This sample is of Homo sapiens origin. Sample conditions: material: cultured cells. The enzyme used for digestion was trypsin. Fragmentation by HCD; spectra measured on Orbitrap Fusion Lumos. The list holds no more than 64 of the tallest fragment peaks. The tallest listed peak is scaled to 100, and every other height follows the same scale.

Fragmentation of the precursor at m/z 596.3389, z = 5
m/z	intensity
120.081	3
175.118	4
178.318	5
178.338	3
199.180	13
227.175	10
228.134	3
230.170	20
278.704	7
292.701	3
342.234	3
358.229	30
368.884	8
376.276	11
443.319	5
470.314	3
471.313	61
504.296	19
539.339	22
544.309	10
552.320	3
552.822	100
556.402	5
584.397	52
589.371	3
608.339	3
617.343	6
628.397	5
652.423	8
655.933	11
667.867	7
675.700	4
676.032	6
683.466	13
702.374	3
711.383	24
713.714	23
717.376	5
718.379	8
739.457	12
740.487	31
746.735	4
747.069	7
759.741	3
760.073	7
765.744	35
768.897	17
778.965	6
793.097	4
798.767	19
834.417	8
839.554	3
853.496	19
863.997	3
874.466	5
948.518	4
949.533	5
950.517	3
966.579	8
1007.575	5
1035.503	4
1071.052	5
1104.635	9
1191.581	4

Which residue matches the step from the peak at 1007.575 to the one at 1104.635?
The observed gap, 97.060, agrees with the residue mass of proline (P), 97.053.

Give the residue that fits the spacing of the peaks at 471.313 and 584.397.
A residue mass of 113.084, that of leucine or isoleucine (L/I), matches the observed gap of 113.084.

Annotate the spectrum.
y1 at 175.12, internal LI-CO at 199.18, internal LI at 227.18, tag ion at 230.17, b1 at 358.23, y7+++ at 368.88, a2 at 443.32, b2 at 471.31, y6++ at 504.30, y7-NH3++ at 544.31, y7++ at 552.82, a3 at 556.40, b3 at 584.40, y8-H2O++ at 608.34, y8++ at 617.34, internal GVNK[TMT6plex] at 628.40, b8++ at 655.93, y9++ at 667.87, y13+++ at 675.70, y13+++ 13C at 676.03, b4 at 683.47, y10-H2O++ at 702.37, y10++ at 711.38, y14+++ at 713.71, internal NK[TMT6plex]MD at 718.38, b5 at 740.49, y15+++ at 746.74, y15+++ 13C at 747.07, y16+++ at 765.74, y11++ at 768.90, b10++ at 778.97, y17+++ at 798.77, y12++ at 834.42, b6 at 839.55, b12-H2O++ at 864.00, y6 at 1007.58, y7 at 1104.64

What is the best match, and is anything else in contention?
[TMT6plex]-QLIVGVNK[TMT6plex]MDSTEPPYSQK[TMT6plex]R
How sure: 0.99

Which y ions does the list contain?
y1, y6, y7, y8, y9, y10, y11, y12, y13, y14, y15, y16 and y17.

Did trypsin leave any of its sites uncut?
The peptide has 2, after K8 and K19.

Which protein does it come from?
Elongation factor 1-alpha 1 (EEF1A1, P68104), residues 147 to 166; number of other genes with the same peptide: 1.